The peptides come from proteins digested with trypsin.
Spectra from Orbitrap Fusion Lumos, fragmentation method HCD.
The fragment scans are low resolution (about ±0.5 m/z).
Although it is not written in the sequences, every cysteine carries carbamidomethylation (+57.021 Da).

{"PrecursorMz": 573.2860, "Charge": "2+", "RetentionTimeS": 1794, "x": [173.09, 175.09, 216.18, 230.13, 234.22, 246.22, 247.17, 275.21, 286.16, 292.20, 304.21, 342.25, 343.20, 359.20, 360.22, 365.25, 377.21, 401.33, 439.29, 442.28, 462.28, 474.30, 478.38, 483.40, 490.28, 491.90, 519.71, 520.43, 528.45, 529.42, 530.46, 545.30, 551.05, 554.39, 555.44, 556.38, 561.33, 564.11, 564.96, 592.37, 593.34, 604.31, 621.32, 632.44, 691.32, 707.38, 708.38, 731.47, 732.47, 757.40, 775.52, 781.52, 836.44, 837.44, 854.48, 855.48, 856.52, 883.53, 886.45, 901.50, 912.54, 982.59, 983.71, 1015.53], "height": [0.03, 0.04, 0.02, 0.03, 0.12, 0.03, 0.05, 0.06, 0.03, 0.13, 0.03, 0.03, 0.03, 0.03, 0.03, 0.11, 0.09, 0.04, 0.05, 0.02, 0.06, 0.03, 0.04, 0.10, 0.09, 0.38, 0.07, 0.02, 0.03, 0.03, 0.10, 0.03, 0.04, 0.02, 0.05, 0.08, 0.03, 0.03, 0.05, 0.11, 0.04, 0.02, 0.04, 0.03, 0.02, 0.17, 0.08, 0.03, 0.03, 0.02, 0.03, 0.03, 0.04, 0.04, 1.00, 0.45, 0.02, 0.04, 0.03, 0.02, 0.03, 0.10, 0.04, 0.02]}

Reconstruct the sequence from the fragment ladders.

A precursor at m/z 573.2860 with charge 2+ means a neutral mass of 1144.557 Da.

Beginning at water plus a proton (19.018), read the y ions from the C-terminus:
y2 234.22: +215.20 = a mass that would fit K/Q + S, or N + T
y3 365.25: +131.03 = M
y4 478.38: +113.13 = L/I
y5 592.37: +113.99 = N
y6 707.38: +115.01 = D
y7 854.48: +147.10 = F
y8 982.59: +128.11 = K/Q
Last y ion to whole peptide (MH+): 162.97 = Y

b series (read from the N-terminus; start 1.007, a proton):
b2 292.20: +291.19 = a mass that would fit C(+57.02) + M, or K/Q + Y
b3 439.29: +147.09 = F
b4 554.39: +115.10 = D
b6 781.52: +227.13 = a mass that would fit A + R, or K/Q + V, or L/I + N
b7 912.54: +131.02 = M
Difference between MH+ less water and the last b ion: 215.01 = a mass that would fit K/Q + S, or N + T

Together the steps give Y(K/Q)FDNLM[gap 215.20], with each open stretch written as its mass. Mass does not tell L from I, so L stands for either.

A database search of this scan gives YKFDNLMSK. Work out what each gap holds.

215.20: SK, 215.127 by calculation
Whole peptide: calculated 1144.559 Da, measured 1144.557.

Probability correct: 0.99
Interpreted peaks:
216.18  y2-H2O
234.22  y2
275.21  b2-NH3
292.20  b2
365.25  y3
439.29  b3
478.38  y4
491.90  y8²⁺
554.39  b4
592.37  y5
593.34  y5 iso1
707.38  y6
708.38  y6 iso1
781.52  b6
836.44  y7-H2O
837.44  y7-NH3
854.48  y7
855.48  y7 iso1
912.54  b7
982.59  y8
983.71  y8 iso1